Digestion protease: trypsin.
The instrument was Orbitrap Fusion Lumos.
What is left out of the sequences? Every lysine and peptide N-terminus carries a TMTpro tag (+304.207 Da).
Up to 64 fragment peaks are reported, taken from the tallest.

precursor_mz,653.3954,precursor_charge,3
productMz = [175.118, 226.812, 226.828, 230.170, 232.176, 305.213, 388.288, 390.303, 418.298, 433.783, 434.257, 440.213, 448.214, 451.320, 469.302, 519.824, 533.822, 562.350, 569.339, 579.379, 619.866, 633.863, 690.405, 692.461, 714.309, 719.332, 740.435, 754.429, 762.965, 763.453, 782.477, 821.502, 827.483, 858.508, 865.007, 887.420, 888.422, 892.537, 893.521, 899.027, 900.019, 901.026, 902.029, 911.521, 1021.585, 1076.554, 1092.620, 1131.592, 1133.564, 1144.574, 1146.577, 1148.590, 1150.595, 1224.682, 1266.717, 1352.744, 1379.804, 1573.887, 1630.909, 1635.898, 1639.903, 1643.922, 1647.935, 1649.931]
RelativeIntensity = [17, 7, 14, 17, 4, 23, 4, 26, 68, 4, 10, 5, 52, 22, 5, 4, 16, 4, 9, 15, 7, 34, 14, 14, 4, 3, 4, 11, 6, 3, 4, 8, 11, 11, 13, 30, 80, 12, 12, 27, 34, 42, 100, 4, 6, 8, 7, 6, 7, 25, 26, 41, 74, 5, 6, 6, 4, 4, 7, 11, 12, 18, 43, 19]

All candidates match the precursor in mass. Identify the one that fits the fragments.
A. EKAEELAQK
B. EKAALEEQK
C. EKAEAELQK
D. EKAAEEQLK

Option C, EKAEAELQK.

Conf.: 99%
Peak labels: 451.320 = y1 +K; 579.379 = y2 +Q; 692.461 = y3 +L; 821.502 = y4 +E; 892.537 = y5 +A; 1021.585 = y6 +E; 1092.620 = y7 +A; 762.965 = y8²⁺ +K; 434.257 = b1 +E; 433.783 = b2²⁺ +K; 469.302 = b3²⁺ +A; 533.822 = b4²⁺ +E; 569.339 = b5²⁺ +A; 1266.717 = b6 +E; 633.863 = b6²⁺; 1379.804 = b7 +L; 690.405 = b7²⁺; 754.429 = b8²⁺ +Q; 562.350 = y2-NH3; 305.213 = cleaved tag